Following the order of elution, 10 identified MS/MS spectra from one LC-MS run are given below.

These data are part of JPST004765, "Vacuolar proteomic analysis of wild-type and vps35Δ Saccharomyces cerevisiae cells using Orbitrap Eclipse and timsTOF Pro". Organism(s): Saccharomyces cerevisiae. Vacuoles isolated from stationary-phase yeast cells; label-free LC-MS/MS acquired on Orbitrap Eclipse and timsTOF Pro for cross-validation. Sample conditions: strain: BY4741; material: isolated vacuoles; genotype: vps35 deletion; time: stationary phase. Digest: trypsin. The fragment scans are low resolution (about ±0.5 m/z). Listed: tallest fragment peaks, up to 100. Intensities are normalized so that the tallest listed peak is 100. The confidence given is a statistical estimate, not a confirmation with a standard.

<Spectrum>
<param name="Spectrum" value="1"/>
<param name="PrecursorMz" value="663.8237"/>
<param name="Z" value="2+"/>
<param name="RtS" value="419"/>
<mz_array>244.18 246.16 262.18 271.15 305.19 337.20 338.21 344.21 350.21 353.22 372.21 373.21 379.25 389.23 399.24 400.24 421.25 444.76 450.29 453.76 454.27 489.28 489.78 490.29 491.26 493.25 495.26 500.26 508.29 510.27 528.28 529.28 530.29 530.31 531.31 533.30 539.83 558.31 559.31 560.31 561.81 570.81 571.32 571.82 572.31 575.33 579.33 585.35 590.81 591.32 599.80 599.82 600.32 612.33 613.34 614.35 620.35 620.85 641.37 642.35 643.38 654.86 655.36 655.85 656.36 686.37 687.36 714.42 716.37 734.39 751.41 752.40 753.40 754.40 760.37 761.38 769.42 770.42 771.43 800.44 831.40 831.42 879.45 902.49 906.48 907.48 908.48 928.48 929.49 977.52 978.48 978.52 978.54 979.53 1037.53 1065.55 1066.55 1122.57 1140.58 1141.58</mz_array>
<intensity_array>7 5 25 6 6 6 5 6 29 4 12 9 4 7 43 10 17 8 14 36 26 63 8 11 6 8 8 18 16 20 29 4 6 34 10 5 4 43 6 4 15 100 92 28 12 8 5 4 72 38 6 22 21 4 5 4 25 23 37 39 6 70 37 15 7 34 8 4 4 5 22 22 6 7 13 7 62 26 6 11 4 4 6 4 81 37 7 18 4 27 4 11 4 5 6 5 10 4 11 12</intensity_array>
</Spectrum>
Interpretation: SVYAHQIEHDK
Probability correct: 0.99
Taxon: Saccharomyces cerevisiae
Neutral mass: 1325.633 Da
Identified fragments:
m/z 262.18: y2
m/z 399.24: y3
m/z 528.28: y4
m/z 641.37: y5
m/z 769.42: y6
m/z 906.48: y7
m/z 453.76: y7^2+
m/z 977.52: y8
m/z 489.28: y8^2+
m/z 1140.58: y9
m/z 570.81: y9^2+
m/z 620.35: y10^2+
m/z 350.21: b3
m/z 421.25: b4
m/z 558.31: b5
m/z 686.37: b6
m/z 928.48: b8
m/z 1065.55: b9
m/z 590.81: b10^2+
m/z 244.18: y2-H2O
m/z 510.27: y4-H2O
m/z 751.41: y6-H2O
m/z 752.40: y6-NH3
m/z 1122.57: y9-H2O
m/z 530.29: a5
m/z 1037.53: a9
m/z 654.86: precursor-H2O^2+
m/z 400.24: y3 isotope
m/z 529.28: y4 isotope
m/z 559.31: b5 isotope
m/z 687.36: b6 isotope
m/z 753.40: y6-NH3 isotope
m/z 770.42: y6 isotope
m/z 907.48: y7 isotope
m/z 929.49: b8 isotope
m/z 978.48: y8 isotope

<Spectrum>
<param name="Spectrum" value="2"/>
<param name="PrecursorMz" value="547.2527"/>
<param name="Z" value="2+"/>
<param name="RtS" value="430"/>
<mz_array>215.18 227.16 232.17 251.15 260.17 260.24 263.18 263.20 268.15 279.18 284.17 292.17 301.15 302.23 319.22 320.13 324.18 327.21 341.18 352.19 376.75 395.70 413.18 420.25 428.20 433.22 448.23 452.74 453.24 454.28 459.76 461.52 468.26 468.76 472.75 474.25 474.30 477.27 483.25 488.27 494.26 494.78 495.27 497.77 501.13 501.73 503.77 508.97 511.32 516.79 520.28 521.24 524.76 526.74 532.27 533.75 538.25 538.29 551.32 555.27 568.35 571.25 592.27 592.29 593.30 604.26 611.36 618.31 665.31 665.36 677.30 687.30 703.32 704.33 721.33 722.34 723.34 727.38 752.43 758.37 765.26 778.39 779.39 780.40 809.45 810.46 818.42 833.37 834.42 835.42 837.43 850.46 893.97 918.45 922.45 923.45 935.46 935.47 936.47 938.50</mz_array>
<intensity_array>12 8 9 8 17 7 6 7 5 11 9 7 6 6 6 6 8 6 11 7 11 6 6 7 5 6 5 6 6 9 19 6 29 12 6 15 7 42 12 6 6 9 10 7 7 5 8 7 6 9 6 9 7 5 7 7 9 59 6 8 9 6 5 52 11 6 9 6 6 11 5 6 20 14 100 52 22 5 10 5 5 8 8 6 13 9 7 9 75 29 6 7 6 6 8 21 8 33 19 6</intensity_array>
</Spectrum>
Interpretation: SATLEDGTGDK
Probability correct: 0.99
Taxon: Saccharomyces cerevisiae
Neutral mass: 1092.491 Da
Identified fragments:
m/z 319.22: y3
m/z 420.25: y4
m/z 477.27: y5
m/z 592.29: y6
m/z 721.33: y7
m/z 834.42: y8
m/z 935.47: y9
m/z 468.26: y9^2+
m/z 260.17: b3
m/z 301.15: y3-H2O
m/z 703.32: y7-H2O
m/z 918.45: y9-NH3
m/z 232.17: a3
m/z 474.25: a5
m/z 538.29: precursor-H2O^2+
m/z 593.30: y6 isotope
m/z 722.34: y7 isotope
m/z 835.42: y8 isotope
m/z 936.47: y9 isotope

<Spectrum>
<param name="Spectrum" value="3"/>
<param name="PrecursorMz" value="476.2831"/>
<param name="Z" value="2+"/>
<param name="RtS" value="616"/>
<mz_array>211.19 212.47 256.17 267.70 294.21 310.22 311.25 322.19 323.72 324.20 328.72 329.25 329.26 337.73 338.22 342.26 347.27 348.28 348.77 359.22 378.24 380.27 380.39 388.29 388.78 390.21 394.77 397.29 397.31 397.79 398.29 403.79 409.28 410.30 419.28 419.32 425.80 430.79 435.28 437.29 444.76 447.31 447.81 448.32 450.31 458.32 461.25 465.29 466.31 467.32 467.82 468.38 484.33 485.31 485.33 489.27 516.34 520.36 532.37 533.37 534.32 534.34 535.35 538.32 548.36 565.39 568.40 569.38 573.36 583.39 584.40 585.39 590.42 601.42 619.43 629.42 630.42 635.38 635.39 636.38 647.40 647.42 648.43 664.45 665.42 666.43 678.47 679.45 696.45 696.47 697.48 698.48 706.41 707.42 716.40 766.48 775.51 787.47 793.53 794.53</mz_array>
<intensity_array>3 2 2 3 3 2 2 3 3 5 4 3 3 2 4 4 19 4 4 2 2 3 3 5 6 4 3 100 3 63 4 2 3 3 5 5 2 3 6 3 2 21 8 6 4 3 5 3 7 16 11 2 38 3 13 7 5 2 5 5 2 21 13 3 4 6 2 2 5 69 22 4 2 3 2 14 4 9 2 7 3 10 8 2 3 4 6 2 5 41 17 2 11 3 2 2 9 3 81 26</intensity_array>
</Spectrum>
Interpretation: GTPLVHSLK
Probability correct: 0.99
Taxon: Saccharomyces cerevisiae
Neutral mass: 950.552 Da
Identified fragments:
m/z 347.27: y3
m/z 484.33: y4
m/z 583.39: y5
m/z 696.47: y6
m/z 793.53: y7
m/z 397.29: y7^2+
m/z 447.81: y8^2+
m/z 256.17: b3
m/z 329.26: y3-H2O
m/z 466.31: y4-H2O
m/z 565.39: y5-H2O
m/z 678.47: y6-H2O
m/z 775.51: y7-H2O
m/z 450.31: b5-H2O
m/z 787.47: b8-H2O
m/z 485.31: y4 isotope
m/z 584.40: y5 isotope
m/z 697.48: y6 isotope
m/z 794.53: y7 isotope

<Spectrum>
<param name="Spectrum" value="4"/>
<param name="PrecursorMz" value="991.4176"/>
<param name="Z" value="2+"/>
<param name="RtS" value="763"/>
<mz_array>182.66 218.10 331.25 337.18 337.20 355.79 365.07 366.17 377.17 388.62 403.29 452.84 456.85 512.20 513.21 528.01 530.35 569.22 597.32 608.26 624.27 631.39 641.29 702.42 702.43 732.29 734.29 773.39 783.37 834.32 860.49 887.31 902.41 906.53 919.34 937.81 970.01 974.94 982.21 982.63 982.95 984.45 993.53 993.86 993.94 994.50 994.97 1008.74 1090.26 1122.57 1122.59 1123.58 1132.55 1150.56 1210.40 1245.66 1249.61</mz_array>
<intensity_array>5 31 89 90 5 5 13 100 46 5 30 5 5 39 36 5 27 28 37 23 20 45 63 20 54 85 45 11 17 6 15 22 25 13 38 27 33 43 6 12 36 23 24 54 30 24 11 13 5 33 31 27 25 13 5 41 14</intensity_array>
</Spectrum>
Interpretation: C(cam)GFM(ox)GYTEC(cam)SAATQAGVR
Probability correct: 0.90
Taxon: Saccharomyces cerevisiae
Neutral mass: 1980.821 Da
Identified fragments:
m/z 331.25: y3
m/z 530.35: y5
m/z 631.39: y6
m/z 702.43: y7
m/z 773.39: y8
m/z 860.49: y9
m/z 218.10: b2
m/z 365.07: b3
m/z 512.20: b4
m/z 569.22: b5
m/z 732.29: b6
m/z 1132.55: y11-NH3
m/z 902.41: y17-H2O^2+
m/z 337.18: a3
m/z 982.63: precursor-H2O^2+

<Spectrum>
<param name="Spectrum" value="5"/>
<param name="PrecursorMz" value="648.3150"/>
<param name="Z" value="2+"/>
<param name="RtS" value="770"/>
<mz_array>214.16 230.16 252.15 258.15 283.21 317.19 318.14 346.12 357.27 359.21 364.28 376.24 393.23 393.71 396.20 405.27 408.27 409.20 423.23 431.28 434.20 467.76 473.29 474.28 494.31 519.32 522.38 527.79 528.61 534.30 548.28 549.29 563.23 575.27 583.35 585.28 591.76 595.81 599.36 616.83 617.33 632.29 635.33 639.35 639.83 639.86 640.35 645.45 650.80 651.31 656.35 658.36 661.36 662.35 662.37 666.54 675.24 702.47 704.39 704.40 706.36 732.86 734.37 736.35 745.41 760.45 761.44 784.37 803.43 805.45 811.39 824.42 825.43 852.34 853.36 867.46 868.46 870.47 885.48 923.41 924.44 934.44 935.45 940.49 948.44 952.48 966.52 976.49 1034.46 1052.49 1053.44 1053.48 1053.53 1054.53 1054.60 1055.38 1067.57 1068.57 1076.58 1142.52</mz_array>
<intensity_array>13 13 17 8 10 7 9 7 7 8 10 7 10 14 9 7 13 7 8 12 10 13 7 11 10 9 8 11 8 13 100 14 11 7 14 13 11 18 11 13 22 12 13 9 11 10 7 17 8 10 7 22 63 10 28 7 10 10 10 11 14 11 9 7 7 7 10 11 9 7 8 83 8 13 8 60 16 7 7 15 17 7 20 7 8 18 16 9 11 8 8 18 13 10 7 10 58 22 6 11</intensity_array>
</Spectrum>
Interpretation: EITQYLGDSNR
Probability correct: 0.99
Taxon: Saccharomyces cerevisiae
Neutral mass: 1294.615 Da
Identified fragments:
m/z 376.24: y3
m/z 548.28: y5
m/z 661.36: y6
m/z 824.42: y7
m/z 952.48: y8
m/z 1053.48: y9
m/z 635.33: b5
m/z 805.45: b7
m/z 359.21: y3-NH3
m/z 473.29: y4-H2O
m/z 934.44: y8-H2O
m/z 935.45: y8-NH3
m/z 617.33: b5-H2O
m/z 639.35: precursor-H2O^2+
m/z 549.29: y5 isotope
m/z 662.35: y6 isotope
m/z 825.43: y7 isotope

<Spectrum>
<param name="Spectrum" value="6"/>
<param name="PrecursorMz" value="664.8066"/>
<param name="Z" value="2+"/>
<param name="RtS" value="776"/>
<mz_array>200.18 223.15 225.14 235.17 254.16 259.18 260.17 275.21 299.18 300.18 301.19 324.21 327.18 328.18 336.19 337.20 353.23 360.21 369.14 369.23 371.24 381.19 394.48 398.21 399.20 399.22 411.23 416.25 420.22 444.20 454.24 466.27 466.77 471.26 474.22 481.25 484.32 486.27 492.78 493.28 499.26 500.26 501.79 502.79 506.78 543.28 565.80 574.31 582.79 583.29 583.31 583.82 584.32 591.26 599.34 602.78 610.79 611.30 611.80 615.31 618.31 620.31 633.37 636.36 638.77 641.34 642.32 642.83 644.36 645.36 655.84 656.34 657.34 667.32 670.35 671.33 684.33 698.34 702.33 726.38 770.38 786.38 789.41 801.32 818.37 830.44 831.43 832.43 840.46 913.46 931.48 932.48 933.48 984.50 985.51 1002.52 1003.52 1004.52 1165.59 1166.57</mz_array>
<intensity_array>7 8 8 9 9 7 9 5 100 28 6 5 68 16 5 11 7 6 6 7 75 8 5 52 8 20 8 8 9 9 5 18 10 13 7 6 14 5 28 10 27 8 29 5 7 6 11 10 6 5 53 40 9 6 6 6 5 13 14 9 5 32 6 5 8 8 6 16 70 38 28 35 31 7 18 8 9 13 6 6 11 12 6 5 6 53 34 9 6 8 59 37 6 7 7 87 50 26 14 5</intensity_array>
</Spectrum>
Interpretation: YYATWC(cam)IHSK
Probability correct: 0.99
Taxon: Saccharomyces cerevisiae
Neutral mass: 1327.599 Da
Identified fragments:
m/z 371.24: y3
m/z 484.32: y4
m/z 644.36: y5
m/z 830.44: y6
m/z 931.48: y7
m/z 1002.52: y8
m/z 501.79: y8^2+
m/z 1165.59: y9
m/z 583.31: y9^2+
m/z 327.18: b2
m/z 398.21: b3
m/z 499.26: b4
m/z 353.23: y3-H2O
m/z 913.46: y7-H2O
m/z 984.50: y8-H2O
m/z 481.25: b4-H2O
m/z 667.32: b5-H2O
m/z 299.18: a2
m/z 471.26: a4
m/z 466.27: y4-H2O or y7^2+
m/z 655.84: precursor-H2O^2+
m/z 399.20: b3 isotope
m/z 500.26: b4 isotope
m/z 645.36: y5 isotope
m/z 831.43: y6 isotope
m/z 932.48: y7 isotope
m/z 1003.52: y8 isotope
m/z 1166.57: y9 isotope

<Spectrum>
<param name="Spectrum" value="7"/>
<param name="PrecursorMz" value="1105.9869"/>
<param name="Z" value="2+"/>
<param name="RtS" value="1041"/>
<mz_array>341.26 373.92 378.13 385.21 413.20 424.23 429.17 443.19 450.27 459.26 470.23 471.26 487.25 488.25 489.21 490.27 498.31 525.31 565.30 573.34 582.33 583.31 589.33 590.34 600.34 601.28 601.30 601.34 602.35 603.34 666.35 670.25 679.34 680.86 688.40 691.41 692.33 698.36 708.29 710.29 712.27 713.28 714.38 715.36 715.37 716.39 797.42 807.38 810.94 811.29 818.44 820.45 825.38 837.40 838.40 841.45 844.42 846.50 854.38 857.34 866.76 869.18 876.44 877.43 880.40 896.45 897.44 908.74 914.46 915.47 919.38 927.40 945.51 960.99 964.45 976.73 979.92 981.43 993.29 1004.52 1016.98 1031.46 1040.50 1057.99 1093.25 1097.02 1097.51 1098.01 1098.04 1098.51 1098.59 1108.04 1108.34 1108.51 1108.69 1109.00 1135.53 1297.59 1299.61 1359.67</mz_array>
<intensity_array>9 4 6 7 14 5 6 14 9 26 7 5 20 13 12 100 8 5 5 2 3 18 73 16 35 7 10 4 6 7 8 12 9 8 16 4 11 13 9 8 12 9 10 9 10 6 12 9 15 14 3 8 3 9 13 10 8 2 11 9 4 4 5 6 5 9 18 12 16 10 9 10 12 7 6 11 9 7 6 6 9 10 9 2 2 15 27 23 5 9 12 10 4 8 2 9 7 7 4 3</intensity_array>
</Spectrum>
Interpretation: GSNDLINEAYDDSEVVGEER
Probability correct: 0.90
Taxon: Saccharomyces cerevisiae
Neutral mass: 2209.959 Da
Identified fragments:
m/z 490.27: y4
m/z 589.33: y5
m/z 688.40: y6
m/z 1297.59: y11
m/z 487.25: b5
m/z 600.34: b6
m/z 714.38: b7
m/z 914.46: b9
m/z 470.23: b5-NH3
m/z 582.33: b6-H2O
m/z 583.31: b6-NH3
m/z 825.38: b8-H2O
m/z 896.45: b9-H2O
m/z 897.44: b9-NH3
m/z 459.26: a5
m/z 1097.02: precursor-H2O^2+
m/z 590.34: y5 isotope
m/z 601.28: b6 isotope
m/z 915.47: b9 isotope

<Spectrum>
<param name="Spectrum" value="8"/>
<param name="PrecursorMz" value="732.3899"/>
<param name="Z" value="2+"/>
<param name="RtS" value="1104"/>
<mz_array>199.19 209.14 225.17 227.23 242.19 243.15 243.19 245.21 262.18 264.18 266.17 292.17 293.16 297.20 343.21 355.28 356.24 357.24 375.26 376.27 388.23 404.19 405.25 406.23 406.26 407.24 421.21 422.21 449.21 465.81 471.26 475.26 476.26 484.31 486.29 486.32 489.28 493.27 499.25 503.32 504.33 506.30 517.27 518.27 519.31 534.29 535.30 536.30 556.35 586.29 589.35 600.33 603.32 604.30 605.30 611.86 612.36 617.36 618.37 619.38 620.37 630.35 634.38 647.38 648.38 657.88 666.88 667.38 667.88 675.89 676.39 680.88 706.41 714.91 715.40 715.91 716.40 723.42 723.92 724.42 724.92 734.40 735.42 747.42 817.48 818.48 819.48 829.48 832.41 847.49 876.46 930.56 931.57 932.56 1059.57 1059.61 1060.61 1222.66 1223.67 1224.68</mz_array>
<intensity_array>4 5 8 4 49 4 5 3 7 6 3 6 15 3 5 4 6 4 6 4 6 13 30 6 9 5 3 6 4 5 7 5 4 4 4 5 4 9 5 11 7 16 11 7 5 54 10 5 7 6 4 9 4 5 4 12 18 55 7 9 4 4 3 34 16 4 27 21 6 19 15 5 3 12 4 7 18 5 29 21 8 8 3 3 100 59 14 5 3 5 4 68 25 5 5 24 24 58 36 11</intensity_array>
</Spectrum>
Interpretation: LQYELSLNQLDK
Probability correct: 0.99
Taxon: Saccharomyces cerevisiae
Neutral mass: 1462.765 Da
Identified fragments:
m/z 262.18: y2
m/z 375.26: y3
m/z 503.32: y4
m/z 617.36: y5
m/z 817.48: y7
m/z 930.56: y8
m/z 465.81: y8^2+
m/z 1059.61: y9
m/z 1222.66: y10
m/z 611.86: y10^2+
m/z 675.89: y11^2+
m/z 242.19: b2
m/z 405.25: b3
m/z 534.29: b4
m/z 647.38: b5
m/z 734.40: b6
m/z 847.49: b7
m/z 245.21: y2-NH3
m/z 486.32: y4-NH3
m/z 600.33: y5-NH3
m/z 666.88: y11-H2O^2+
m/z 225.17: b2-NH3
m/z 388.23: b3-NH3
m/z 517.27: b4-NH3
m/z 630.35: b5-NH3
m/z 716.40: b6-H2O
m/z 829.48: b7-H2O
m/z 506.30: a4
m/z 619.38: a5
m/z 706.41: a6
m/z 406.23: b3 isotope
m/z 535.30: b4 isotope
m/z 618.37: y5 isotope
m/z 648.38: b5 isotope
m/z 735.42: b6 isotope
m/z 818.48: y7 isotope
m/z 931.57: y8 isotope
m/z 1223.67: y10 isotope

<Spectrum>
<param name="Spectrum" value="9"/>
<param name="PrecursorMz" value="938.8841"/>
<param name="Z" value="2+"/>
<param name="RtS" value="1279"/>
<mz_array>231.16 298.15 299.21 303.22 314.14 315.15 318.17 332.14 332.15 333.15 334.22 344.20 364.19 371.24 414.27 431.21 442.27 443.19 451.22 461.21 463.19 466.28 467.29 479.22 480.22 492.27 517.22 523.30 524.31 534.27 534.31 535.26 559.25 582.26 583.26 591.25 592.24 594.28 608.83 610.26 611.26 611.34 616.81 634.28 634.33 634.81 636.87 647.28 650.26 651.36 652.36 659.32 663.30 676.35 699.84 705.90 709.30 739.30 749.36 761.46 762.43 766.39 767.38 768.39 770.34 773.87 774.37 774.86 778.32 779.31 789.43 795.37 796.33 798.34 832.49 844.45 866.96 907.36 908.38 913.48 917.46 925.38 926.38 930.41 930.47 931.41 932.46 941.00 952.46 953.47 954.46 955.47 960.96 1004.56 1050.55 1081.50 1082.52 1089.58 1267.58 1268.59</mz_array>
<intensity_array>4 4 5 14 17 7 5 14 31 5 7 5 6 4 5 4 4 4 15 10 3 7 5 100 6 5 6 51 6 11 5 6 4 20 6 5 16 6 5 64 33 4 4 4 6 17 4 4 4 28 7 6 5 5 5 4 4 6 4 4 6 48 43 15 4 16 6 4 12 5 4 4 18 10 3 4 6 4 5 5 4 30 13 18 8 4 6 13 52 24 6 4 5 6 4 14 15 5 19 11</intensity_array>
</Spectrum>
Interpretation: DSEFMWEWDQGYQR
Probability correct: 0.99
Taxon: Saccharomyces cerevisiae
Neutral mass: 1875.754 Da
Identified fragments:
m/z 303.22: y2
m/z 466.28: y3
m/z 523.30: y4
m/z 651.36: y5
m/z 766.39: y6
m/z 952.46: y7
m/z 1081.50: y8
m/z 1267.58: y9
m/z 699.84: y10^2+
m/z 332.15: b3
m/z 479.22: b4
m/z 610.26: b5
m/z 796.33: b6
m/z 925.38: b7
m/z 749.36: y6-NH3
m/z 314.14: b3-H2O
m/z 461.21: b4-H2O
m/z 592.24: b5-H2O
m/z 778.32: b6-H2O
m/z 907.36: b7-H2O
m/z 451.22: a4
m/z 582.26: a5
m/z 480.22: b4 isotope
m/z 524.31: y4 isotope
m/z 611.26: b5 isotope
m/z 652.36: y5 isotope
m/z 926.38: b7 isotope
m/z 953.47: y7 isotope
m/z 1268.59: y9 isotope

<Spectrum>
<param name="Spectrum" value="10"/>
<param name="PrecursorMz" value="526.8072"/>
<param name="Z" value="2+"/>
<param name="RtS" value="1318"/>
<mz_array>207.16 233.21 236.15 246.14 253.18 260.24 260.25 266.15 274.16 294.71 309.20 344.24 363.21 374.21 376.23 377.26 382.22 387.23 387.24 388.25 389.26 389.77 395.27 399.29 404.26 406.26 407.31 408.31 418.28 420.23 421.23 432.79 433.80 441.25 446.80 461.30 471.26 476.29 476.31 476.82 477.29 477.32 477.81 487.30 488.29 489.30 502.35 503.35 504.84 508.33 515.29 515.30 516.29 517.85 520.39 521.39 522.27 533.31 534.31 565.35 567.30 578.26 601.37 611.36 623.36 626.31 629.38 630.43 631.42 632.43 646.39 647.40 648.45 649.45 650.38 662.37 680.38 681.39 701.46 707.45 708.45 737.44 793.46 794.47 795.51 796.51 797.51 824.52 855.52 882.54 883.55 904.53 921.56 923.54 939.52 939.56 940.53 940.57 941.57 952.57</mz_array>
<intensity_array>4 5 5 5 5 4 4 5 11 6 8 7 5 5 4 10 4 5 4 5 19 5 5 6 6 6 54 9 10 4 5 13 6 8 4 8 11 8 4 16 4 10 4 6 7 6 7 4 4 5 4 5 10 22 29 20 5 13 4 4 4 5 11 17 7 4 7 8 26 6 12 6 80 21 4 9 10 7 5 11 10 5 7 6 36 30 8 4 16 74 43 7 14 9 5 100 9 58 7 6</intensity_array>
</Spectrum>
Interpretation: LGSFQLFLK
Probability correct: 0.99
Taxon: Saccharomyces cerevisiae
Neutral mass: 1051.600 Da
Identified fragments:
m/z 260.25: y2
m/z 407.31: y3
m/z 520.39: y4
m/z 648.45: y5
m/z 795.51: y6
m/z 882.54: y7
m/z 939.56: y8
m/z 533.31: b5
m/z 646.39: b6
m/z 793.46: b7
m/z 389.26: y3-H2O
m/z 631.42: y5-NH3
m/z 921.56: y8-H2O
m/z 387.23: b4-H2O
m/z 515.30: b5-H2O
m/z 516.29: b5-NH3
m/z 629.38: b6-NH3
m/z 377.26: a4
m/z 517.85: precursor-H2O^2+
m/z 408.31: y3 isotope
m/z 534.31: b5 isotope
m/z 632.43: y5-NH3 isotope
m/z 647.40: b6 isotope
m/z 649.45: y5 isotope
m/z 883.55: y7 isotope
m/z 940.53: y8 isotope